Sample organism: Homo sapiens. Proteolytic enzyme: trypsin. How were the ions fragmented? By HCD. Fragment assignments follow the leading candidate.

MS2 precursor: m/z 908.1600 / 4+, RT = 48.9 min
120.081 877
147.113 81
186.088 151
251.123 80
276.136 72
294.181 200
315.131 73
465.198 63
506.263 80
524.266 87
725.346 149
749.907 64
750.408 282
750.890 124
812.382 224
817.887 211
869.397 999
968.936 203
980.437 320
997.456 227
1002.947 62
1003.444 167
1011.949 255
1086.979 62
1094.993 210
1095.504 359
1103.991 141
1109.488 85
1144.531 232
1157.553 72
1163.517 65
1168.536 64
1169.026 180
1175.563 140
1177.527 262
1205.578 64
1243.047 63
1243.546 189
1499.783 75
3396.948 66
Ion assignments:
147.113 → y1 +K
294.181 → y2 +F
524.266 → y4 +TE
725.346 → y6 +SN
812.382 → y7 +S
869.397 → y8 +G
997.456 → y9 +Q
1144.531 → y10 +F
1011.949 → b18++
1103.991 → b20++ +PS
1177.527 → b21++ +F
1243.047 → b22++ +M
506.263 → y4-H2O
980.437 → y9-NH3
1002.947 → b18-H2O++
1003.444 → b18-NH3++
1094.993 → b20-H2O++
1168.536 → b21-H2O++
1169.026 → b21-NH3++
186.088 → int(QG)
276.136 → int(FQ)
315.131 → int(EQG)
120.081 → immonium F
1243.546 → b22++ iso1
Rank 1: FGNTEQGFKFGHVDQENSPSFMFQGSSNTEFK isolated at M+1
Conf.: high, 90%
Monoisotopic mass: 3627.6001 Da | Cleavages seen: 11 of 31 | Organism: Homo sapiens